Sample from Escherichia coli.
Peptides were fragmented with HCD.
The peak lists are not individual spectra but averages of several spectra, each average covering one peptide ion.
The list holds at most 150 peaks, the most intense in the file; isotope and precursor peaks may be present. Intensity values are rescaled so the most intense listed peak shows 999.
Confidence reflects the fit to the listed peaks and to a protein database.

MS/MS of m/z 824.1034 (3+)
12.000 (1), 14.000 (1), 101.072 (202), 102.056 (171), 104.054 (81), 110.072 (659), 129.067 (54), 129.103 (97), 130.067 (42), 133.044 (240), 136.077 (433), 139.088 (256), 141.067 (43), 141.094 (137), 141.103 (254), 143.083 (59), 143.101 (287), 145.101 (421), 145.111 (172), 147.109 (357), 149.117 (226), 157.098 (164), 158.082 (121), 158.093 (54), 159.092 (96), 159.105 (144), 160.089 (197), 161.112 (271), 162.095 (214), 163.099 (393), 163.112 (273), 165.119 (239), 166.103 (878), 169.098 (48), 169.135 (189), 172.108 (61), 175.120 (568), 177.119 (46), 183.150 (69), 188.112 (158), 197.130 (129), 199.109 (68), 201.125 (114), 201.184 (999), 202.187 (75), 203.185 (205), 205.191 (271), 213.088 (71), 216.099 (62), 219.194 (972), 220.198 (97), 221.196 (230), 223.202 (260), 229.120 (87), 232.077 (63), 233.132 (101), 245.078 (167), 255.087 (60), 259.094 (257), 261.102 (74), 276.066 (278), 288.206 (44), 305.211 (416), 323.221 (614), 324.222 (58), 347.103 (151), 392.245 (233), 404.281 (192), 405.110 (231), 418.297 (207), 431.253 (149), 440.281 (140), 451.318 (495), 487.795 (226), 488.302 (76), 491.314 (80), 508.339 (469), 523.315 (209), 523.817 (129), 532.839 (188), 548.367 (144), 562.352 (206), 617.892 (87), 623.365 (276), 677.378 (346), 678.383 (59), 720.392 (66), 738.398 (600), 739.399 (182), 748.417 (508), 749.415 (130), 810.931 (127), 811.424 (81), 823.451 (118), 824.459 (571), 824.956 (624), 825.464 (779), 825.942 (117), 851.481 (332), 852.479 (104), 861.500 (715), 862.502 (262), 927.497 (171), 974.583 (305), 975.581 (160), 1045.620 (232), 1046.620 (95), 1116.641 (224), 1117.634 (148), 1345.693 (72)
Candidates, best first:
1. [+304.2054]-SVAN[+0.9840]AIIAAC[+57.0215]DEVLN[+0.9840]N[+0.9840]GK[+304.2054]: 0.99
Molecular formula: C91[13C]14H176N26[15N]2O37S; Matched intensity: 28%; Bond coverage: 13 of 17; Protein match: Aspartate ammonia-lyase (aspA, P0AC38); Position in protein: 71-88; Order not shown by the fragments: A9-V13
Ion assignments: 451.318 y1, 508.339 y2, 623.365 y3, 738.398 y4, 851.481 y5, 392.245 b1, 491.314 b2, 562.352 b3, 677.378 b4, 748.417 b5, 861.500 b6, 974.583 b7, 1045.620 b8, 720.392 y4-H2O, 347.103 int(AC[+57.0215]D), 405.110 int(C[+57.0215]DE), 102.056 immonium E, 133.044 immonium C(cam), 305.211 whole tag, 678.383 b4 isotope, 739.399 y4 isotope, 749.415 b5 isotope, 852.479 y5 isotope, 862.502 b6 isotope, 975.581 b7 isotope, 1046.620 b8 isotope